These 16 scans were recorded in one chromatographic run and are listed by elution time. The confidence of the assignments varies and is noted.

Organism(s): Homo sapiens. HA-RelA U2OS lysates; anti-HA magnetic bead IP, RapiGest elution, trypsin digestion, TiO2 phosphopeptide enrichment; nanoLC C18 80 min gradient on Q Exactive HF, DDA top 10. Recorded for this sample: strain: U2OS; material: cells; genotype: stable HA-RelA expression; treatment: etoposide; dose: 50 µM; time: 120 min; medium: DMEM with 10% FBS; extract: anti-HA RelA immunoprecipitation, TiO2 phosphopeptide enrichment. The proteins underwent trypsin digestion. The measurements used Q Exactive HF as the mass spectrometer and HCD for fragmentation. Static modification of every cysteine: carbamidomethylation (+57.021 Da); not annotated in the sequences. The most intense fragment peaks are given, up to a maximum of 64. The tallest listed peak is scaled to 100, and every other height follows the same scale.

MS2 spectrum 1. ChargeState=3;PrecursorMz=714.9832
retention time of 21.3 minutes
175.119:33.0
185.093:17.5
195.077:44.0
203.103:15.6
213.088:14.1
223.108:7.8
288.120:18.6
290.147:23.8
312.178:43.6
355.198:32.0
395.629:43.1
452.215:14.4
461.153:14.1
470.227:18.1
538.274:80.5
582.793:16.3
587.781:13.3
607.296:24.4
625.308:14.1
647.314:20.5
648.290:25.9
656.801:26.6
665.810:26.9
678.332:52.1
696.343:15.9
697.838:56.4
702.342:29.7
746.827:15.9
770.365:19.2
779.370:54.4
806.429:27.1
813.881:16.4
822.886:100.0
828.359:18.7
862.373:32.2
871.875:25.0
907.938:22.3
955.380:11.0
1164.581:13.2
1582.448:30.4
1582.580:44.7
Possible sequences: {"ETGLSYTEDDKKAS[Phospho]PEHR": 0.99}
Formula: C86H136N25O37P; Matched intensity: 58%; Protein match: Origin recognition complex subunit 1 (ORC1, Q13415); Neutral mass: 2141.928 Da; Order not fixed by the main ion series: E1-G3, T7-S14, P15-E16
Fragment matches: 175.119 y1; 203.103 a2; 213.088 b2-H2O; 288.120 b3; 312.178 y2; 461.153 internal TEDD; 470.227 b5-H2O; 538.274 y4; 582.793 y10-H3PO4²⁺; 607.296 y5-H3PO4; 647.314 y11-H3PO4²⁺; 678.332 y6-H3PO4; 697.838 y12-H3PO4²⁺; 746.827 y12²⁺; 779.370 y13-H3PO4²⁺; 806.429 y7-H3PO4; 822.886 y14-H3PO4²⁺; 828.359 y13²⁺; 871.875 y14²⁺; 907.938 y16-H3PO4²⁺; 1164.581 y10-H3PO4

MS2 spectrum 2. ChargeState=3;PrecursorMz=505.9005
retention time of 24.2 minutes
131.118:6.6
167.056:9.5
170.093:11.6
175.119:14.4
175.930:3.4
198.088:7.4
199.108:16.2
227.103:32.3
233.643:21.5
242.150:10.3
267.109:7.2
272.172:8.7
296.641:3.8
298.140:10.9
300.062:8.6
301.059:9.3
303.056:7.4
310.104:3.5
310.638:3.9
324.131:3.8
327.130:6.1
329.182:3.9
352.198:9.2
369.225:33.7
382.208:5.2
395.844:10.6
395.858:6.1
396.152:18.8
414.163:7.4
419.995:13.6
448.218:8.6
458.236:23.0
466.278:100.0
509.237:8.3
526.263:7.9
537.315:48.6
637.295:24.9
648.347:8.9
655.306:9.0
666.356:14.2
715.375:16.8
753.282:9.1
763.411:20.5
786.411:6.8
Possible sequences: {"LQSS[Phospho]QEPEAPPPR": 0.90, "LQS[Phospho]SQEPEAPPPR": 0.05}
Formula: C61H99N18O25P; Matched intensity: 62%; Protein match: Melanoma-associated antigen D2 (MAGED2, Q9UNF1); Neutral mass: 1514.680 Da; Order not fixed by the main ion series: L1-Q2, S4-E6
Fragment matches (best match): 175.119 y1; 199.108 internal EP-CO; 227.103 internal EP; 233.643 y4²⁺; 242.150 b2; 272.172 y2; 298.140 internal PEA; 329.182 b3; 352.198 y3-NH3; 369.225 y3; 382.208 y7²⁺; 466.278 y4; 526.263 b5-H3PO4; 537.315 y5; 648.347 y6-H2O; 655.306 b6-H3PO4; 666.356 y6; 753.282 b6; 763.411 y7

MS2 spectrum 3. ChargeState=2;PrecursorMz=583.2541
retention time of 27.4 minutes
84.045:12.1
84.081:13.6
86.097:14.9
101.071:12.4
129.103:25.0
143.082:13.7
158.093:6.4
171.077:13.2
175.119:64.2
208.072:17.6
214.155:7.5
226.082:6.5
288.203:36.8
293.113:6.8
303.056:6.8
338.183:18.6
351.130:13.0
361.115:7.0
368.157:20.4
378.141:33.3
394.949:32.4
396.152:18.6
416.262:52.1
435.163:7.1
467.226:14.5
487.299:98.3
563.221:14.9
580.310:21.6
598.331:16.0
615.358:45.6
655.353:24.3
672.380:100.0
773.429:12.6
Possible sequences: {"[Gln->pyro-Glu]-QNS[Phospho]TGQAQIR": 0.99}
Formula: C43H73N16O20P; Matched intensity: 67%; Protein match: Ras GTPase-activating protein nGAP (RASAL2, Q9UJF2); Neutral mass: 1164.494 Da; Order not fixed by the main ion series: Q1-N2
Fragment matches: 84.045 a1; 86.097 immonium L/I; 101.071 immonium Q; 158.093 y1-NH3; 175.119 y1; 208.072 b2-H2O; 226.082 b2; 288.203 y2; 396.152 b4-H3PO4; 416.262 y3; 487.299 y4; 598.331 y5-NH3; 615.358 y5; 655.353 y6-NH3; 672.380 y6; 773.429 y7

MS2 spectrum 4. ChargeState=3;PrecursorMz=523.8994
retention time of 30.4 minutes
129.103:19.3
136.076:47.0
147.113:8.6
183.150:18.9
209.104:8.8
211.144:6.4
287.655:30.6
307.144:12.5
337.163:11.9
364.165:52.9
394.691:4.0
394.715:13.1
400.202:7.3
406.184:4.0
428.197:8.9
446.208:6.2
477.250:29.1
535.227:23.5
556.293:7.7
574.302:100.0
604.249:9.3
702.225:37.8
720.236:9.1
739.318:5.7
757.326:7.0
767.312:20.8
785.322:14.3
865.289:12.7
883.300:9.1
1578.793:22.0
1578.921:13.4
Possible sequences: {"AHQS[Phospho]ESYLPIGCK": 0.98}
Formula: C64H101N18O24PS; Matched intensity: 80%; Protein match: Breast cancer anti-estrogen resistance protein 3 (BCAR3, O75815); Neutral mass: 1568.676 Da; Order not fixed by the main ion series: A1-H2, S4-S6
Fragment matches: 129.103 y1-H2O; 136.076 immonium Y; 147.113 y1; 183.150 internal LP-CO; 209.104 b2; 211.144 internal LP; 287.655 y5²⁺; 307.144 y2; 337.163 b3; 364.165 y3; 406.184 b4-H3PO4; 428.197 internal PIGC; 477.250 y4; 535.227 b5-H3PO4; 574.302 y5; 702.225 b6-H2O; 720.236 b6; 785.322 b7-H3PO4; 865.289 b7-H2O; 883.300 b7

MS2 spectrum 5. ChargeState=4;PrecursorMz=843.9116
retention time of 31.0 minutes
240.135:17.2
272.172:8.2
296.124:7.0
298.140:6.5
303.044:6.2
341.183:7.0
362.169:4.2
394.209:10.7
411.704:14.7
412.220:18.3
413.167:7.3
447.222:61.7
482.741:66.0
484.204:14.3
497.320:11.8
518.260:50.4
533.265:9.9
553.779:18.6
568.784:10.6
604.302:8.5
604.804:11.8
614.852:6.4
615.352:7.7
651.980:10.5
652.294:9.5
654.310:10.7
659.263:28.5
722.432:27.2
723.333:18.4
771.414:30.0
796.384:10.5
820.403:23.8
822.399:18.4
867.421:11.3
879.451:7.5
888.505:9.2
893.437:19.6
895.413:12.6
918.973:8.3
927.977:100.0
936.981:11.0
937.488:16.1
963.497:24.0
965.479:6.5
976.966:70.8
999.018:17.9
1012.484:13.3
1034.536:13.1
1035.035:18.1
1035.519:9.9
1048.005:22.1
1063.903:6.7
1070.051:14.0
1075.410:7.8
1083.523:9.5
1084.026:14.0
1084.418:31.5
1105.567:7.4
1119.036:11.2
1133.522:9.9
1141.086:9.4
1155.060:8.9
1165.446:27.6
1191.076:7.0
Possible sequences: {"TAPAAPAEDAVAAAAAAPSEPSEPSRPS[Phospho]PQPKPR": 0.90, "TAPAAPAEDAVAAAAAAPSEPSEPS[Phospho]RPSPQPKPR": 0.05}
Formula: C141H227N42O52P; Matched intensity: 52%; Protein match: Pleckstrin homology-like domain family A member 2 (PHLDA2, Q53GA4); Neutral mass: 3371.617 Da; Order not fixed by the main ion series: T1-A4, P6-A10, V11-A13, P18-E20, P21-S28, P29-Q30, P31-K32, P33-R34
Fragment matches (best match): 240.135 internal APA; 272.172 y2; 298.140 internal PAE; 341.183 b4; 394.209 b5-H2O; 412.220 b5; 413.167 internal PAED; 484.204 internal PAEDA; 497.320 y4; 614.852 y11-H3PO4²⁺; 615.352 y11-H3PO4²⁺ isotope; 722.432 y6; 771.414 y14-H3PO4²⁺; 820.403 y14²⁺; 867.421 a10; 879.451 y16-H3PO4²⁺; 888.505 y8-H3PO4; 895.413 b10; 927.977 y17-H3PO4²⁺; 963.497 y18-H3PO4²⁺; 976.966 y17²⁺; 999.018 y19-H3PO4²⁺; 1012.484 y18²⁺; 1034.536 y20-H3PO4²⁺; 1035.035 y20-H3PO4²⁺ isotope; 1048.005 y19²⁺; 1070.051 y21-H3PO4²⁺; 1083.523 y20²⁺; 1084.026 y20²⁺ isotope; 1105.567 y22-H3PO4²⁺; 1119.036 y21²⁺; 1141.086 y23-H3PO4²⁺

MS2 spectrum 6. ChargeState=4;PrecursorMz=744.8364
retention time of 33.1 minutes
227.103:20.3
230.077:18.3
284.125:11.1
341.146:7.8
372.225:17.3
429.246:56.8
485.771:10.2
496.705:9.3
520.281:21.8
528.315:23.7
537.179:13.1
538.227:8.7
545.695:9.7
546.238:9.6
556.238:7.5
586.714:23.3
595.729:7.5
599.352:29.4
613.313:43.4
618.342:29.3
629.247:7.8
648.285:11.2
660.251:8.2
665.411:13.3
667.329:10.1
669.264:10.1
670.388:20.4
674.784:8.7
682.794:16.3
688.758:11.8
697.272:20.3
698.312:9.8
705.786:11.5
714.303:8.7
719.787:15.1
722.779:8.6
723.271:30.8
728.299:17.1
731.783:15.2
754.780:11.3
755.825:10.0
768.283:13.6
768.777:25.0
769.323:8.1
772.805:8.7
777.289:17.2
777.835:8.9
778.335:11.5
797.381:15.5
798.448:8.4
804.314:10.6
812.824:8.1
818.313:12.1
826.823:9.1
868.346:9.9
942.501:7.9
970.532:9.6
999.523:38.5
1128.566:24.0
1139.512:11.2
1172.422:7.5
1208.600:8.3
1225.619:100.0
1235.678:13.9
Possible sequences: {"QDCRS[Phospho]PHEVFGCVVPEGGSQAAVGPQK": 0.99}
Formula: C121H191N38O44PS2; Matched intensity: 64%; Protein match: EZH inhibitory protein (EZHIP, Q86X51); Neutral mass: 2975.316 Da; Order not fixed by the main ion series: Q1-E8, V9-G11, G18-S19, P25-K27
Fragment matches: 227.103 internal PE; 284.125 internal PEG; 341.146 internal PEGG; 372.225 y3; 429.246 y4; 496.705 b8-H3PO4²⁺; 528.315 y5; 537.179 b8-NH3²⁺; 545.695 b8²⁺; 546.238 b9-H3PO4²⁺; 556.238 internal PEGGSQ; 586.714 b9-NH3²⁺; 599.352 y6; 613.313 y13²⁺; 629.247 b5-H3PO4; 648.285 b11-H3PO4²⁺; 660.251 b10-NH3²⁺; 670.388 y7; 688.758 b11-NH3²⁺; 697.272 b11²⁺; 728.299 b12-H3PO4²⁺; 768.283 b12-H2O²⁺; 768.777 b12-NH3²⁺; 777.289 b12²⁺; 777.835 b13-H3PO4²⁺; 778.335 b13-H3PO4²⁺ isotope; 798.448 y8; 818.313 b13-NH3²⁺; 826.823 b13²⁺; 942.501 y10; 999.523 y11; 1128.566 y12; 1172.422 b9-NH3; 1208.600 y13-NH3; 1225.619 y13

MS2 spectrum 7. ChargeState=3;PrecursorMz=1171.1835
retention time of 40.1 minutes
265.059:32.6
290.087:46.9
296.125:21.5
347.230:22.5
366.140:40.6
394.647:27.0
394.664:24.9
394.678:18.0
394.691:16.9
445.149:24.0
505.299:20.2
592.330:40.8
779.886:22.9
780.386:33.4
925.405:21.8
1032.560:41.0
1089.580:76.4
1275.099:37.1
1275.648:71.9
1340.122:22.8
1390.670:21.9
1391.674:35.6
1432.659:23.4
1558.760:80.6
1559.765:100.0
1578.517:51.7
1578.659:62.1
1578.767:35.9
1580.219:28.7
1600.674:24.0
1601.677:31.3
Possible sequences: {"GEPS[Phospho]PTWESNITEKDSDPADGEGPETLSSALSK": 0.50, "GEPSPTWES[Phospho]NITEKDSDPADGEGPETLSSALSK": 0.15, "GEPSPTWESNITEKDS[Phospho]DPADGEGPETLSSALSK": 0.10, "GEPSPTWESNIT[Phospho]EKDSDPADGEGPETLSSALSK": 0.05}
Neutral mass: 3510.529 Da
Fragment matches (best match): 347.230 y3; 505.299 y5; 592.330 y6; 779.886 y16²⁺; 780.386 y16²⁺ isotope; 1032.560 y10; 1089.580 y11; 1275.648 y13; 1390.670 y14; 1391.674 y14 isotope; 1558.760 y16; 1559.765 y16 isotope

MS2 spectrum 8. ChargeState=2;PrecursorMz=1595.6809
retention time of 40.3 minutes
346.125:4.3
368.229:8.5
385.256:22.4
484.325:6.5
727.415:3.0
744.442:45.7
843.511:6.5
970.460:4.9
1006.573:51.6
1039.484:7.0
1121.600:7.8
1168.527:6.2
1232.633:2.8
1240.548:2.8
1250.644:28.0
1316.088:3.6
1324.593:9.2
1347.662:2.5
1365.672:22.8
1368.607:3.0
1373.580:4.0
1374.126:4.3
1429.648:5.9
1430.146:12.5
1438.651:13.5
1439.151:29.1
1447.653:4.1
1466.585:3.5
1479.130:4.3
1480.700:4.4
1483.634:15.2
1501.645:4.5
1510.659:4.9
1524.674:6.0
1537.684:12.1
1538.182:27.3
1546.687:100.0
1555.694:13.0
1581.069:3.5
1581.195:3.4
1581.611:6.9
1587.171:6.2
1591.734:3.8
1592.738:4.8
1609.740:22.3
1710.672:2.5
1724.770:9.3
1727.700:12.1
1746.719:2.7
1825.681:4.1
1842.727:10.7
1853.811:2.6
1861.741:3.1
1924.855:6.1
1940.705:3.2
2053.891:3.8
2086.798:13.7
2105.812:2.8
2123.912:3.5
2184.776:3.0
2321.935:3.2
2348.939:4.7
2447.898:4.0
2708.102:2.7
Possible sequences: {"TDEVPAGGSRS[Phospho]EAEDEDDEDYVPYVPLR": 0.95, "TDEVPAGGS[Phospho]RSEAEDEDDEDYVPYVPLR": 0.05}
Formula: C131H197N34O57P; Matched intensity: 82%; Protein match: Probable ATP-dependent RNA helicase DDX41 (DDX41, Q9UJV9); Neutral mass: 3189.347 Da; Order not fixed by the main ion series: T1-E3, P5-R10, P23-Y24, P26-R28
Fragment matches (best match): 346.125 b3; 368.229 y3-NH3; 385.256 y3; 484.325 y4; 727.415 y6-NH3; 744.442 y6; 843.511 y7; 970.460 b10; 1006.573 y8; 1039.484 b11-H3PO4; 1121.600 y9; 1168.527 b12-H3PO4; 1232.633 y10-H2O; 1240.548 y22-H3PO4²⁺; 1250.644 y10; 1324.593 y24-H3PO4²⁺; 1347.662 y11-H2O; 1365.672 y11; 1368.607 b14-H3PO4; 1373.580 y24²⁺; 1374.126 y25-H3PO4²⁺; 1438.651 y26-H3PO4²⁺; 1439.151 y26-H3PO4²⁺ isotope; 1466.585 b14; 1479.130 y26-NH3²⁺; 1480.700 y12; 1483.634 b15-H3PO4; 1546.687 precursor-H3PO4²⁺; 1581.611 b15; 1587.171 precursor-NH3²⁺; 1591.734 y13-H2O; 1592.738 y13-H2O isotope; 1609.740 y13; 1724.770 y14; 1727.700 b17-H3PO4; 1825.681 b17; 1842.727 b18-H3PO4; 1853.811 y15; 1924.855 y16; 1940.705 b18; 2053.891 y17; 2086.798 b20-H3PO4; 2184.776 b20; 2348.939 b22-H3PO4; 2708.102 b25-H3PO4

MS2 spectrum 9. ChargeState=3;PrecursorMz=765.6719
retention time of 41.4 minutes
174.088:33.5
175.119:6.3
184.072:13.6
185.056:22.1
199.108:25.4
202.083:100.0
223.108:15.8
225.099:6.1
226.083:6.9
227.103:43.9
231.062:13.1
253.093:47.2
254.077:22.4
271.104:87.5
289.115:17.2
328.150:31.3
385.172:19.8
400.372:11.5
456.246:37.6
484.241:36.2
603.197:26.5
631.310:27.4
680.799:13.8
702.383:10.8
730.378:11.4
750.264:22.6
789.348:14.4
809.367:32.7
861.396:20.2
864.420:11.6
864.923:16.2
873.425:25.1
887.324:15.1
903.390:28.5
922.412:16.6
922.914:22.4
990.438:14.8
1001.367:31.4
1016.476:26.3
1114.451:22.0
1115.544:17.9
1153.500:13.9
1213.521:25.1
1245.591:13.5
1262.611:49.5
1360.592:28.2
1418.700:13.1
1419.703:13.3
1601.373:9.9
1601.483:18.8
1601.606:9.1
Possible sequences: {"NSSYPETGVFVINHFTCRS[Phospho]": 0.95}
Formula: C97H144N27O34PS; Matched intensity: 74%; Protein match: Isoform 2 of Cyclin-dependent kinase 17 (CDK17, Q00537-2); Neutral mass: 2293.994 Da; Order not fixed by the main ion series: N1-S2, P5-E6, T7-V9, T16-S19
Fragment matches: 174.088 a2; 184.072 b2-H2O; 185.056 b2-NH3; 199.108 internal PE-CO; 202.083 b2; 227.103 internal PE; 271.104 b3-H2O; 289.115 b3; 328.150 internal PET; 385.172 internal PETG; 484.241 internal PETGV; 603.197 y4; 631.310 internal PETGVF; 680.799 y10²⁺; 750.264 y5; 789.348 y6-H3PO4; 809.367 y13²⁺; 873.425 y15-H3PO4²⁺; 887.324 y6; 903.390 y7-H3PO4; 922.412 y15²⁺; 922.914 y15²⁺ isotope; 1001.367 y7; 1016.476 y8-H3PO4; 1114.451 y8; 1115.544 y9-H3PO4; 1213.521 y9; 1262.611 y10-H3PO4; 1360.592 y10; 1418.700 y12-H3PO4; 1419.703 y12-H3PO4 isotope

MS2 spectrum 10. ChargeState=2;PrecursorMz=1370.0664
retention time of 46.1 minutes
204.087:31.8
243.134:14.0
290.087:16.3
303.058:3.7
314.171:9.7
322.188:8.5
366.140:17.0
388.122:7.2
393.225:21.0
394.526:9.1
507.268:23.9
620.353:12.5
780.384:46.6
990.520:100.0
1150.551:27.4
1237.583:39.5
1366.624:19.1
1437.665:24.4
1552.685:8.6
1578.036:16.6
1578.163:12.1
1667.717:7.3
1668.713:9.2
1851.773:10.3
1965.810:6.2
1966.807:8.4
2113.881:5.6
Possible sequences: {"LEAAGSFNS[Phospho]DDDAESCPICLNAFR": 0.90, "LEAAGS[Phospho]FNSDDDAESCPICLNAFR": 0.05}
Formula: C110H168N31O45PS2; Matched intensity: 77%; Protein match: PHD and RING finger domain-containing protein 1 (PHRF1, Q9P1Y6); Neutral mass: 2738.118 Da; Order not fixed by the main ion series: L1-E2, A4-D10, P17-I18, F23-R24
Fragment matches (best match): 243.134 b2; 314.171 b3; 322.188 y2; 393.225 y3; 507.268 y4; 620.353 y5; 780.384 y6; 990.520 y8; 1150.551 y9; 1237.583 y10; 1366.624 y11; 1437.665 y12; 1552.685 y13; 1667.717 y14; 1668.713 y14 isotope; 1851.773 y16-H3PO4; 1965.810 y17-H3PO4; 1966.807 y17-H3PO4 isotope

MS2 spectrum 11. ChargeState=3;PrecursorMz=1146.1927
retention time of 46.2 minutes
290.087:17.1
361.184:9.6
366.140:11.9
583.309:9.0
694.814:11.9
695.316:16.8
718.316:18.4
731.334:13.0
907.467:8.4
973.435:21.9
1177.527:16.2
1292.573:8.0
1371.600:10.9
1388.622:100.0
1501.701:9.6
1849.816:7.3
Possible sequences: {"WTPKS[Phospho]PLDPDSGLLSCTLPNGFGGQSGPEGER": 0.60, "WT[Phospho]PKSPLDPDSGLLSCTLPNGFGGQSGPEGER": 0.25}
Protein match: Sentrin-specific protease 3 (SENP3, Q9H4L4); Neutral mass: 3435.556 Da
Fragment matches (best match): 361.184 y3; 583.309 internal PDSGLL; 694.814 y14²⁺; 695.316 y14²⁺ isotope; 718.316 internal PKS[Phospho]PLD; 731.334 y7; 907.467 b8-H3PO4; 973.435 y10; 1177.527 y12; 1371.600 y14-NH3; 1388.622 y14; 1501.701 y15; 1849.816 y18

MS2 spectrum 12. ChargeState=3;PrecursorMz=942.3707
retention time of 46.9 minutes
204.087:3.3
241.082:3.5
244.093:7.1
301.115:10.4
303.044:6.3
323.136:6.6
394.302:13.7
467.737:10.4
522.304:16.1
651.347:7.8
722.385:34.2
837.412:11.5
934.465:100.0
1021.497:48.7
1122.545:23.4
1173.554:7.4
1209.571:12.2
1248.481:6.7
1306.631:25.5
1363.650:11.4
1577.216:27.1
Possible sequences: {"QPNEGS[Phospho]SS[Phospho]QEEEGPSTSPDAESLFR": 0.30, "QPNEGS[Phospho]S[Phospho]SQEEEGPSTSPDAESLFR": 0.30, "QPNEGSS[Phospho]S[Phospho]QEEEGPSTSPDAESLFR": 0.30}
Protein match: Melanoma-associated antigen 4 (MAGEA4, P43358); Neutral mass: 2824.090 Da
Fragment matches (best match): 244.093 internal NE; 301.115 internal NEG; 323.136 b3-NH3; 467.737 y8²⁺; 522.304 y4; 651.347 y5; 722.385 y6; 837.412 y7; 934.465 y8; 1021.497 y9; 1122.545 y10; 1209.571 y11; 1306.631 y12; 1363.650 y13

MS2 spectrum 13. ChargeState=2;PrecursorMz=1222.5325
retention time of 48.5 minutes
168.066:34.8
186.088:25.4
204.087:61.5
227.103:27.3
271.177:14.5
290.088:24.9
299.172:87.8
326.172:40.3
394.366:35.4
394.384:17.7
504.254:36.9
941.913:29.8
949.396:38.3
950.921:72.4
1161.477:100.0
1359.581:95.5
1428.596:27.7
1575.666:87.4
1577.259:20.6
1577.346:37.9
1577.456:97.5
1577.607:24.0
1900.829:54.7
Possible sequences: {"NALFPEVFS[Phospho]PTPDENSDQNSR": 0.90}
Formula: C101H151N28O41P; Matched intensity: 65%; Protein match: Mitotic interactor and substrate of PLK1 (MISP, Q8IVT2); Neutral mass: 2443.050 Da; Order not fixed by the main ion series: N1-A2, F4-S9, P10-T11, P12-D13, E14-D17, Q18-R21
Fragment matches: 186.088 b2; 227.103 internal PE; 271.177 a3; 299.172 b3; 326.172 internal PEV; 504.254 y4; 949.396 y8; 950.921 y17-H3PO4²⁺; 1161.477 y10; 1359.581 y12; 1428.596 y13-H3PO4; 1575.666 y14-H3PO4; 1900.829 y17-H3PO4

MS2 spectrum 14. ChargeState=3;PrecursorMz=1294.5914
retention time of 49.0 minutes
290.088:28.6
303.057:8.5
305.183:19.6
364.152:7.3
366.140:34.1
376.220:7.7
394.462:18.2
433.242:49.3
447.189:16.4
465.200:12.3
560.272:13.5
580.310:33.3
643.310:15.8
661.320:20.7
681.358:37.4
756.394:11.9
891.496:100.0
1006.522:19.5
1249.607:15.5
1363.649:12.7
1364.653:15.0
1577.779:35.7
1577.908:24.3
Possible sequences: {"TDFTLTIDPVEADDAATYYCQQNNEDPLTFGAGTK": 0.90}
Formula: C168H249N41O63S; Matched intensity: 68%; Neutral mass: 3880.752 Da; Order not fixed by the main ion series: T1-F3, L5-Q22, N24-E25, P27-L28, G33-K35
Fragment matches: 305.183 y3; 364.152 b3; 376.220 y4; 433.242 y5; 447.189 b4-H2O; 465.200 b4; 560.272 b5-H2O; 580.310 y6; 661.320 b6-H2O; 681.358 y7; 891.496 y9; 1006.522 y10; 1249.607 y12; 1363.649 y13; 1364.653 y13 isotope

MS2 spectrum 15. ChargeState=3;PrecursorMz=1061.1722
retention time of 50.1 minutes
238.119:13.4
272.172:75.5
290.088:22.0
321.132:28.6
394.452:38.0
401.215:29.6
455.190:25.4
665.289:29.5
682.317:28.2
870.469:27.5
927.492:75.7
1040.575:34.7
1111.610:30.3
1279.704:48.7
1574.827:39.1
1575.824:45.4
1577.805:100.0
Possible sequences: {"VTAGWPSEPGQGDLNPES[Phospho]PAALGQDLLEPR": 0.90}
Formula: C135H210N37O50P; Matched intensity: 62%; Protein match: Ras-responsive element-binding protein 1 (RREB1, Q92766); Neutral mass: 3180.495 Da; Order not fixed by the main ion series: V1-S18, P19-A20, Q24-L27, P29-R30
Fragment matches: 272.172 y2; 401.215 y3; 455.190 internal PGQGD; 870.469 y7; 927.492 y8; 1040.575 y9; 1111.610 y10; 1279.704 y12; 1574.827 y15-H3PO4; 1575.824 y15-H3PO4 isotope

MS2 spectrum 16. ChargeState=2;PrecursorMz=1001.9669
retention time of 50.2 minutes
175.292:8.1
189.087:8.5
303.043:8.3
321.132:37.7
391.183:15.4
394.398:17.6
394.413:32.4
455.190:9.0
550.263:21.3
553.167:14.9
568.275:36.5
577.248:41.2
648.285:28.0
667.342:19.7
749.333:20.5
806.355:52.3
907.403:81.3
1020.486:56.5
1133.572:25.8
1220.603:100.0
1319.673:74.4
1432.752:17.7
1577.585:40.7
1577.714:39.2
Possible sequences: {"STS[Phospho]QSIVSLLTGTAGEDEK": 0.80, "STSQS[Phospho]IVSLLTGTAGEDEK": 0.10, "S[Phospho]TSQSIVSLLTGTAGEDEK": 0.05}
Protein match: Ubiquitin carboxyl-terminal hydrolase 43 (USP43, Q70EL4); Neutral mass: 2001.919 Da
Fragment matches (best match): 189.087 b2; 391.183 y3; 553.167 b5-H2O; 577.248 y5; 648.285 y6; 749.333 y7; 806.355 y8; 907.403 y9; 1020.486 y10; 1133.572 y11; 1220.603 y12; 1319.673 y13; 1432.752 y14